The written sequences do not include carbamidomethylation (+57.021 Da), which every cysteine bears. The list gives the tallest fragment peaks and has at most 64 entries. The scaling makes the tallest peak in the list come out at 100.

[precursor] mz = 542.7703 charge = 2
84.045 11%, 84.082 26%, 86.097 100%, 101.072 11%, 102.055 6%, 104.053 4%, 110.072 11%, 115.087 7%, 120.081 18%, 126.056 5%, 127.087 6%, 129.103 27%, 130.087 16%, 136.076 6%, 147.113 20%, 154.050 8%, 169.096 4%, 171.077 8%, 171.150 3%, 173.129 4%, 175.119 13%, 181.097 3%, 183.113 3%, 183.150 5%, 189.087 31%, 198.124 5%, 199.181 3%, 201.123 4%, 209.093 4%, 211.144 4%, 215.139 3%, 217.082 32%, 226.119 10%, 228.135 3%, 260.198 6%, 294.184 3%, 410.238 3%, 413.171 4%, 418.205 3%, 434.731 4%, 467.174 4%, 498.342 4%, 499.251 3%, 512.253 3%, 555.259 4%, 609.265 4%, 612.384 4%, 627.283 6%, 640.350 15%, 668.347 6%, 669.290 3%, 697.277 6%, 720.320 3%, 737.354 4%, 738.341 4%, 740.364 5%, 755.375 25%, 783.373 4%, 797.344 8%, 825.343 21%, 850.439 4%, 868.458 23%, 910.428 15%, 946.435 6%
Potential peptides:
#1 SEIDMVQIK plus a sodium ion in place of a proton (+21.982 Da), site not determined (prob. 90%)
Neutral mass: 1083.526 Da
Assignments: 84.045: immonium E-H2O | 84.082: immonium K-NH3 | 86.097: immonium L/I | 101.072: immonium Q | 102.055: immonium E | 104.053: immonium M | 129.103: y1-H2O | 130.087: y1-NH3 | 147.113: y1 | 189.087: a2 | 217.082: b2 | 228.135: int(VQ) | 260.198: y2 | 434.731: y7++ | 467.174: b4 | 499.251: y8++ | 669.290: a6 | 697.277: b6 | 737.354: y6-H2O | 738.341: y6-NH3 | 755.375: y6 | 797.344: a7 | 825.343: b7 | 850.439: y7-H2O | 868.458: y7

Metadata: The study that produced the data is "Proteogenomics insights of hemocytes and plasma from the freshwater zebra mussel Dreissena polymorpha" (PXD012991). The sample was obtained from Dreissena polymorpha. The proteins underwent trypsin digestion. Mass spectrometer used: Q Exactive.